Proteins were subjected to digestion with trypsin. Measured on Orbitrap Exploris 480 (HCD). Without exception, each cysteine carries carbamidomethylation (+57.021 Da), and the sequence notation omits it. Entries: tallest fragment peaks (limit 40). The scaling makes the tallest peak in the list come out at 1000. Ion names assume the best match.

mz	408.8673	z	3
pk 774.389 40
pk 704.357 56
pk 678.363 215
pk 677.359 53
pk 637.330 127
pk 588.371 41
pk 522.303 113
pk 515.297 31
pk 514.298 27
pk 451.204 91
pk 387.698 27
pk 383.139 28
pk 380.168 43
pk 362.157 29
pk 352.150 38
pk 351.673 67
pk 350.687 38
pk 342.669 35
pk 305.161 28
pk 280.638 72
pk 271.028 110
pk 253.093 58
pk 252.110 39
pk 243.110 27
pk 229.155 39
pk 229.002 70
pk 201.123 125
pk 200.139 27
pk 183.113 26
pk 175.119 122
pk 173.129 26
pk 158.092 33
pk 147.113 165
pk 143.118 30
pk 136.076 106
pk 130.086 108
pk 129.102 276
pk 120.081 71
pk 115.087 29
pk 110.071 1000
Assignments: 175.119 -> y1 +R | 522.303 -> y4 +SLF | 637.330 -> y5 +D | 774.389 -> y6 +H | 387.698 -> y6++ | 252.110 -> b2 +HN | 380.168 -> b3 +Q | 451.204 -> b4 +A | 352.150 -> b6++ +HD | 158.092 -> y1-NH3 | 305.161 -> y2-NH3 | 362.157 -> b3-H2O | 173.129 -> int. SL-CO | 183.113 -> int. SL-H2O | 201.123 -> int. SL | 243.110 -> int. NQ | 253.093 -> int. HD | 110.071 -> Imm-H | 120.081 -> Imm-F
Match: HNQAHDSLFR (confidence 0.99)
Formula: C52H77N19O16; Theoretical neutral mass: 1223.5796 Da; Neutral mass: 1223.580 Da; Order taken from the database: H1-N2, S7-F9